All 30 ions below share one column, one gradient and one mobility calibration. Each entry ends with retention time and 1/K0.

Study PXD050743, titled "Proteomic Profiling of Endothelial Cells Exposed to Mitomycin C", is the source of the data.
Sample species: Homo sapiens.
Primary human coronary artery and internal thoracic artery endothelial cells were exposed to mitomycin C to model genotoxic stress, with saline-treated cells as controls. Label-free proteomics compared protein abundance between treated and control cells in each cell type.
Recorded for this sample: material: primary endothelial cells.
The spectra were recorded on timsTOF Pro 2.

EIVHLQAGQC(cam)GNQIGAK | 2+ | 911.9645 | 18.7 min | 1.091
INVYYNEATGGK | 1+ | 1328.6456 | 18.3 min | 1.542
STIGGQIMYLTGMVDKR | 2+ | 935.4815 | 51.9 min | 1.218
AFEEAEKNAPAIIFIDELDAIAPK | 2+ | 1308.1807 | 62.3 min | 1.332
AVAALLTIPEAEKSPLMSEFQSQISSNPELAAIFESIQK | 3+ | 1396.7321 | 63.3 min | 1.210
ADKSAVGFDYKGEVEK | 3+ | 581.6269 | 16.1 min | 0.893
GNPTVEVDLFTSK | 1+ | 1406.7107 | 39.1 min | 1.551
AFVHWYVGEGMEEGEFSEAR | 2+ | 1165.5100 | 44.3 min | 1.218
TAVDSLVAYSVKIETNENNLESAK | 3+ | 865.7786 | 47.2 min | 1.077
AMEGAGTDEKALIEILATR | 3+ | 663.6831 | 51.6 min | 0.937
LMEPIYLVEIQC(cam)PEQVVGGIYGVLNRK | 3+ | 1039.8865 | 62.1 min | 1.189
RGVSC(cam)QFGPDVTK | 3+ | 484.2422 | 15.4 min | 0.753
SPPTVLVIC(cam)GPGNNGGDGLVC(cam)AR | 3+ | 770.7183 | 44.3 min | 0.954
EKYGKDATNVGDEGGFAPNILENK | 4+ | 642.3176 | 30.4 min | 0.918
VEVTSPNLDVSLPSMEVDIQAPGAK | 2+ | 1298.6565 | 55.0 min | 1.332
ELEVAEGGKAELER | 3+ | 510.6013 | 17.7 min | 0.864
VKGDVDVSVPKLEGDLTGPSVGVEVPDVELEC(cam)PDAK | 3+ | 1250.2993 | 51.8 min | 1.126
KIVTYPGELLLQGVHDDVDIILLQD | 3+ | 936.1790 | 62.0 min | 1.018
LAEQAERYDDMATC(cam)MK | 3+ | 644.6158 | 20.5 min | 0.885
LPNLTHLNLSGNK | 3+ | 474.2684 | 32.6 min | 0.817
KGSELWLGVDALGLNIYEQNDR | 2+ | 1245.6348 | 57.7 min | 1.266
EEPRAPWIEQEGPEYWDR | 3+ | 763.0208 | 39.8 min | 0.890
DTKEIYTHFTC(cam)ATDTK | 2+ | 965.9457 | 21.5 min | 1.123
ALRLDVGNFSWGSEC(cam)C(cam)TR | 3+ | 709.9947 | 44.5 min | 0.831
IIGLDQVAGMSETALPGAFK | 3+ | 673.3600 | 57.4 min | 0.953
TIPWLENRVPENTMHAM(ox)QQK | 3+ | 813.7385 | 32.6 min | 1.041
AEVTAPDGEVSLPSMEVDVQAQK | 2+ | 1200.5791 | 43.0 min | 1.245
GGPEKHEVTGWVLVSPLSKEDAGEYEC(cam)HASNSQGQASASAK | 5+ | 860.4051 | 33.0 min | 1.050
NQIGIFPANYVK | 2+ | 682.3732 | 41.2 min | 0.959
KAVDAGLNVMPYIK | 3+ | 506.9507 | 37.5 min | 0.799